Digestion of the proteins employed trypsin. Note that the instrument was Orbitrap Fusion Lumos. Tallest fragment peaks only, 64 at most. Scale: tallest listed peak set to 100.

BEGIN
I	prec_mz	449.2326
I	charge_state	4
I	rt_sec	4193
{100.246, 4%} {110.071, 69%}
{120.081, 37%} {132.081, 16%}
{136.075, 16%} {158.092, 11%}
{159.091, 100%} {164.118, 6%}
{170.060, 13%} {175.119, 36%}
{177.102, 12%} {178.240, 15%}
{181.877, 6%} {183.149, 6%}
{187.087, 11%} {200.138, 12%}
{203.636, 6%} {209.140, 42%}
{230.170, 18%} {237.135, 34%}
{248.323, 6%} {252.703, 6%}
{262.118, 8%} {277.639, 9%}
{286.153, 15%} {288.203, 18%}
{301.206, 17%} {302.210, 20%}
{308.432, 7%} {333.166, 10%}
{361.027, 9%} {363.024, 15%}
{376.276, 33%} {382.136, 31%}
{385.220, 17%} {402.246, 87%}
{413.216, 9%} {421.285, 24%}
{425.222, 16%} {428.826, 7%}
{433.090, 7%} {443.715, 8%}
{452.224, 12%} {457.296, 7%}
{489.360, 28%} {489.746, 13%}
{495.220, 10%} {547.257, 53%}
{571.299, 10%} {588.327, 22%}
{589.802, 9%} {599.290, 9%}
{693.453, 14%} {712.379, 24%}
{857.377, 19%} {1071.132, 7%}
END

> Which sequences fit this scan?
HVNTFIHEDIWNIR (prob. 99%)

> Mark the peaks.
y1 (175.119), y2 (288.203), y3 (402.246), y4 (588.327), b2 (237.135), b4 (452.224), b5 (599.290), b6 (712.379), b7^2 (425.222), b8^2 (489.746), b9^2 (547.257), y1-NH3 (158.092), y3-NH3 (385.220), y4-NH3 (571.299), y4-NH3^2 (286.153), y9-NH3^2 (589.802), b3-H2O (333.166), a2 (209.140), HED internal (382.136), IHED internal (495.220), H immonium (110.071), F immonium (120.081), W immonium (159.091)

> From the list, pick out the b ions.
b2, b4, b5, b6, b7, b8 and b9.

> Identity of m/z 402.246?
mz=402.246; ion=y3; description=the last 3 residues (NIR), charge 1+

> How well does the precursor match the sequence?
The m/z calculates to 449.2325, so the error is +0.2 ppm.